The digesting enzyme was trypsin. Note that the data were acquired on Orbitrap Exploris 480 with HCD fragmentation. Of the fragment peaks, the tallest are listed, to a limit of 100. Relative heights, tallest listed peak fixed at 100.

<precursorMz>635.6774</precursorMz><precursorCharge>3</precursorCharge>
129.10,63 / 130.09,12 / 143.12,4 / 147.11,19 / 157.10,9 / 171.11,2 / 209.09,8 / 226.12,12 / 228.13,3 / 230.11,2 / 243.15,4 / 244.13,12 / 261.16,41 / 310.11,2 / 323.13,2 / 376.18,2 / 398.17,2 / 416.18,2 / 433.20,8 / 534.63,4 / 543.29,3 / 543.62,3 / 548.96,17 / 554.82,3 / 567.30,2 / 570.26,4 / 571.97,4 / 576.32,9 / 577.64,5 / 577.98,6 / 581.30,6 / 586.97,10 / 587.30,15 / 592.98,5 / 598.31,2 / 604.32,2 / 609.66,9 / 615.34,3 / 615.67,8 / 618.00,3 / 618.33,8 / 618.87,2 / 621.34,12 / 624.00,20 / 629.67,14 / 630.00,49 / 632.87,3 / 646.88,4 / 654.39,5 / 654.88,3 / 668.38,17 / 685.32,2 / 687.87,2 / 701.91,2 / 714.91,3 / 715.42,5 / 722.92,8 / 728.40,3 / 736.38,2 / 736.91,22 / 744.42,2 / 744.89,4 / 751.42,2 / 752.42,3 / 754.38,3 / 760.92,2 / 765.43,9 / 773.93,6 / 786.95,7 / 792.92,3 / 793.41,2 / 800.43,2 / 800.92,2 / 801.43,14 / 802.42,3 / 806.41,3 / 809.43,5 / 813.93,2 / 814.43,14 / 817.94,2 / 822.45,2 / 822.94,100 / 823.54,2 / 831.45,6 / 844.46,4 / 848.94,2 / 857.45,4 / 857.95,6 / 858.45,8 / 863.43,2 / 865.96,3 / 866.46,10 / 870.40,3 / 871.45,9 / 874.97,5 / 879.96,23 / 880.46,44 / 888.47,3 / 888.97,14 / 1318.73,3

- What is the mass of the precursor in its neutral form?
  Mass (neutral) 1904.010 Da, computed as (m/z − 1.00728) × 3.

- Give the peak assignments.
  147.11 -> y1 | 261.16 -> y2 | 376.18 -> y3 | 433.20 -> y4 | 570.26 -> y5 | 754.38 -> y7 | 760.92 -> y14 2+ | 817.94 -> y15 2+ | 874.97 -> y16 2+ | 157.10 -> b1 | 598.31 -> b5 | 576.32 -> b10 2+ | 632.87 -> b11 2+ | 668.38 -> b12 2+ | 736.91 -> b13 2+ | 765.43 -> b14 2+ | 822.94 -> b15 2+ | 879.96 -> b16 2+ | 130.09 -> y1-NH3 | 244.13 -> y2-NH3 | 416.18 -> y4-NH3 | 736.38 -> y7-H2O | 752.42 -> y14-NH3 2+ | 809.43 -> y15-NH3 2+ | 865.96 -> y16-H2O 2+ | 866.46 -> y16-NH3 2+ | 1318.73 -> b12-NH3 | 728.40 -> b13-NH3 2+ | 813.93 -> b15-H2O 2+ | 814.43 -> b15-NH3 2+ | 871.45 -> b16-NH3 2+ | 129.10 -> a1 | 243.15 -> a2 | 629.67 -> precursor-H2O 3+ | 630.00 -> precursor-NH3 3+ | 143.12 -> internal-VA-CO | 171.11 -> internal-VA | 228.13 -> internal-NL | 310.11 -> internal-HGD | 880.46 -> b16 2+ isotope

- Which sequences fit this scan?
  #1 (carb)-LNNGRVANLRIAHGDNK	strong, 90%

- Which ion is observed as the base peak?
  m/z 822.94 = b15 2+; the first 15 residues (LNNGRVANLRIAHGD), charge 2+.

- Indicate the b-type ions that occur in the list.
  b1, b5, b10, b11, b12, b13, b14, b15 and b16.

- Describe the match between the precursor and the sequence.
  m/z (calc) = 635.6769; error = +0.8 ppm.